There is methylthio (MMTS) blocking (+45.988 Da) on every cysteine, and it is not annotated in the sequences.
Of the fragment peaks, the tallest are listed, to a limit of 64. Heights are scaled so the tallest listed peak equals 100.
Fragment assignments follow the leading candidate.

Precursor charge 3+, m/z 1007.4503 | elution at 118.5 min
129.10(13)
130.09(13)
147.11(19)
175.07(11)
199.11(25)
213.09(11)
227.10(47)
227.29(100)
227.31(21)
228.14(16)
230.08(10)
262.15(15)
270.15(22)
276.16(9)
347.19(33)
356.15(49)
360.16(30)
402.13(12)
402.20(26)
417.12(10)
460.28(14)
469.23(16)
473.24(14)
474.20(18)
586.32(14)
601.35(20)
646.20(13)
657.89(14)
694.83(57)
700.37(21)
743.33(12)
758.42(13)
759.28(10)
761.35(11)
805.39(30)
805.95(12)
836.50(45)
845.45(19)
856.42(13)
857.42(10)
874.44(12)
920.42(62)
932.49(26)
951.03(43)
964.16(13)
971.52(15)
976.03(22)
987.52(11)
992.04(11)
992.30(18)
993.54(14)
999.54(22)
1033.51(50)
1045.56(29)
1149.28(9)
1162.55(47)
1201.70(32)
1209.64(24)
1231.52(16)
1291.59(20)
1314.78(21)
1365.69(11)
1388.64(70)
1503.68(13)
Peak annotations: y1 +K 147.11, y2 +E 276.16, y3 +A 347.19, y4 +I 460.28, y7 +DET 805.39, y8 +D 920.42, y9 +I 1033.51, y10 +E 1162.55, y11 +E 1291.59, y12^2 +P 694.83, y13 +D 1503.68, b2 +SS 175.07, b4 +IN 402.20, b7 +PFD 761.35, b8 +L 874.44, b9 +L 987.52, b13 1388.64, y1-18 129.10, y1-17 130.09, b3-18 270.15, b7-18 743.33, b8-18 856.42, b8-17 857.42, internal PEE 356.15, internal PFD 360.16, internal NDGD 402.13, internal DGDE 417.12, internal PEEI 469.23, internal PFDL 473.24, internal NPFD 474.20, internal PFDLL 586.32, internal PFDLLN 700.37
Best candidate: SSINPFDLLNDGDEDPEEIDDETIAEK - secure
Chemical formula: C127H194N30O55; Theoretical neutral mass: 3019.3306 Da; Mass error: -0.5 ppm; Intensity explained: 52%; Stretches of unproven order: I3-N4, P5-D7, N10-D13, D21-T23

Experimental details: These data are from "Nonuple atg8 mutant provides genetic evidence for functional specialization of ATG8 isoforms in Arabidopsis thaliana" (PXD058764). Organism: Arabidopsis thaliana. The sample: strain: Col-0; material: seedlings, 7-day-old; extract: streptavidin pull-down of biotinylated proteins, on-bead trypsin digest. Proteolysis: trypsin. Mass spectrometer Orbitrap Exploris 480, fragmentation HCD.